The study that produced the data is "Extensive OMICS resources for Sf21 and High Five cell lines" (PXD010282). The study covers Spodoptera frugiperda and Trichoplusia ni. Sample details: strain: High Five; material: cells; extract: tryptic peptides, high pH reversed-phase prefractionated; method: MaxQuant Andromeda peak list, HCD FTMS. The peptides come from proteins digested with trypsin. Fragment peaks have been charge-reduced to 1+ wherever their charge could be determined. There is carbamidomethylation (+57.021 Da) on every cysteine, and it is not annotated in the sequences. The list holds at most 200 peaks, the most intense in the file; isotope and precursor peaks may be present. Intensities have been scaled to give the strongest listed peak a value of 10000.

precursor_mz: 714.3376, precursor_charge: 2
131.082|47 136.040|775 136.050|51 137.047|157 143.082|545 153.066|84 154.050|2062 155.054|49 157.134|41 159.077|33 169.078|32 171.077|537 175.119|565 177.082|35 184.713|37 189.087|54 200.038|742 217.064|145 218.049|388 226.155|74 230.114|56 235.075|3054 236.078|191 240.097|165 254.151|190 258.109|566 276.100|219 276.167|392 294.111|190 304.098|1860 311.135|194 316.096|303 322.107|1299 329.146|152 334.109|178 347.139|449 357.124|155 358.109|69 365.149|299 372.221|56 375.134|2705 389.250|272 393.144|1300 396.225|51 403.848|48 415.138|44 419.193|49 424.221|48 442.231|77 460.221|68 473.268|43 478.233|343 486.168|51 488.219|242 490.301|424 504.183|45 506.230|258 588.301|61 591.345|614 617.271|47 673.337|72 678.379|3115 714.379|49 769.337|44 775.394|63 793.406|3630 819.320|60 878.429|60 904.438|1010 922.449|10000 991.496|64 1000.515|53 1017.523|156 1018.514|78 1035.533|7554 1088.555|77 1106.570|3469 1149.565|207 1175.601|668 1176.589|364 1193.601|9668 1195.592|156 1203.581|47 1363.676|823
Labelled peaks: y(8) at 922.449; y(11) at 1193.601; y(9) at 1035.533; y(7) at 793.406; y(10) at 1106.570; y(6) at 678.379; b(2) at 235.075; b(4)-H2O at 375.134; b(3)-H2O at 304.098; b(4) at 393.144; b(3) at 322.107; y(8)-H2O at 904.438; y(11)-H2O at 1175.601; y(5) at 591.345; b(3)-CH4SO at 258.109; y(1) at 175.119; b(2)-CH4SO at 171.077; y(4) at 490.301; y(2) at 276.167; a(5) at 478.233; a(4) at 365.149; y(3) at 389.250; b(5) at 506.230; b(5)-H2O at 488.219; b(2) isotope at 236.078; a(3) at 294.111; y(9)-H2O at 1017.523; b(4)-CH4SO at 329.146; b(2)-H2O at 217.064; y(10)-H2O at 1088.555; b(5)-CH4SO at 442.231; y(7)-H2O at 775.394; y(11)-H2O++ at 588.301; b(8)-H2O at 819.320; y(3)-NH3 at 372.221; internal-ST at 189.087; internal-M(ox)SAI at 419.193; internal-SA-CO at 131.082; y(4)-NH3 at 473.268; internal-SA at 159.077
Putative peptide: SM(ox)SAIEDSTTLTR
P(correct): 99%
Modifications: oxidation on M2
Formula: C56H98N16O25S
Precursor mass error: -0.2 ppm
Share of listed intensity explained: 85%
Cleavages seen: 11 of 12
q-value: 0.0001
Protein: TBC1 domain family member 15 (LOC113497212, A0A7E5VVT0)
Order not fixed by the main ion series: S1-M2